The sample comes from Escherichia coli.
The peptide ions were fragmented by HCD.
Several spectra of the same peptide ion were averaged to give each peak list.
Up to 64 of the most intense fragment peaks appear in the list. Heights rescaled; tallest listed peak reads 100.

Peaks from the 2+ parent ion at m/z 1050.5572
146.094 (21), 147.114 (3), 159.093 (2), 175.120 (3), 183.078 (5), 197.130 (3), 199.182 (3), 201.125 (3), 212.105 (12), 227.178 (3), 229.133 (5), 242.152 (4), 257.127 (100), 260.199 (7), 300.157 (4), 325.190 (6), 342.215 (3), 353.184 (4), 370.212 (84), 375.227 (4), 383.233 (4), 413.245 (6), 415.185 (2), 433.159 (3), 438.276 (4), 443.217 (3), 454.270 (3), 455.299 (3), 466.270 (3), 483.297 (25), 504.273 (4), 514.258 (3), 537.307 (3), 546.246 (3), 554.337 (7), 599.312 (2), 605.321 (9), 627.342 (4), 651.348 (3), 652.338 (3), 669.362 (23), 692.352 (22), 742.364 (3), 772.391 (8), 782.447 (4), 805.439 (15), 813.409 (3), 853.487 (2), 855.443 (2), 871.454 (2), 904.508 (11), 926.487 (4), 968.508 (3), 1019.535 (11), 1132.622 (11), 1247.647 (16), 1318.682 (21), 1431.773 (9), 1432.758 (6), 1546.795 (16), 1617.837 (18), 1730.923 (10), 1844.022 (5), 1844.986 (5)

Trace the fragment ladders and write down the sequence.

The precursor appears at m/z 1050.5572 with charge 2+; its neutral mass is 2099.100 Da.

Series: y; read from: C-terminus; start: water plus a proton (19.018):
y1 147.114: +128.096 = K
y2 260.199: +113.085 = L/I
y3 375.227: +115.028 = D
y4 504.273: +129.046 = E
y5 605.321: +101.048 = T
y6 692.352: +87.031 = S
y7 805.439: +113.087 = L/I
y8 904.508: +99.069 = V
y9 1019.535: +115.027 = D
y10 1132.622: +113.087 = L/I
y11 1247.647: +115.025 = D
y12 1318.682: +71.035 = A
y13 1431.773: +113.091 = L/I
y14 1546.795: +115.022 = D
y15 1617.837: +71.042 = A
y16 1730.923: +113.086 = L/I
y17 1844.022: +113.099 = L/I
MH+ minus the last y ion: 256.09 = a gap, not read here

In the b series, reading runs from the N-terminus and begins at a proton (1.007):
b2 257.127: +256.120 = maybe Q + Q
b3 370.212: +113.085 = L/I
b4 483.297: +113.085 = L/I
b5 554.337: +71.040 = A
b6 669.362: +115.025 = D
b7 782.447: +113.085 = L/I
b8 853.487: +71.040 = A
b9 968.508: +115.021 = D

Together the steps give <256.120>LLADLADLDVLSTEDLK, with each open stretch written as its mass. I and L are not distinguished.

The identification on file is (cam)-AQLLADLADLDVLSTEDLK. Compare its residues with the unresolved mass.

256.120: (cam)-AQ, 256.117 by calculation
The whole peptide comes to 2099.100 Da, against 2099.100 measured.

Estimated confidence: firm
Ions assigned:
| m/z | ion |
|---|---|
| 147.114 | y1+ +K |
| 260.199 | y2+ +L |
| 375.227 | y3+ +D |
| 504.273 | y4+ +E |
| 605.321 | y5+ +T |
| 692.352 | y6+ +S |
| 805.439 | y7+ +L |
| 904.508 | y8+ +V |
| 1019.535 | y9+ +D |
| 1132.622 | y10+ +L |
| 1247.647 | y11+ +D |
| 1318.682 | y12+ +A |
| 1431.773 | y13+ +L |
| 1546.795 | y14+ +D |
| 1617.837 | y15+ +A |
| 1730.923 | y16+ +L |
| 1844.022 | y17+ +L |
| 257.127 | b2+ +(cam)-AQ |
| 370.212 | b3+ +L |
| 483.297 | b4+ +L |
| 554.337 | b5+ +A |
| 669.362 | b6+ +D |
| 782.447 | b7+ +L |
| 853.487 | b8+ +A |
| 968.508 | b9+ +D |
| 353.184 | b3-NH3+ |
| 466.270 | b4-NH3+ |
| 537.307 | b5-NH3+ |
| 651.348 | b6-H2O+ |
| 652.338 | b6-NH3+ |
| 229.133 | a2+ |
| 342.215 | a3+ |
| 455.299 | a4+ |
| 199.182 | int(LL-CO) |
| 201.125 | int(LS) |
| 227.178 | int(LL) |
| 242.152 | int(QL) |
| 300.157 | int(LAD) |
| 413.245 | int(LLAD) |
| 415.185 | int(DLAD) |
| 433.159 | int(STED) |
| 443.217 | int(DLDV) |
| 1432.758 | y13+ isotope |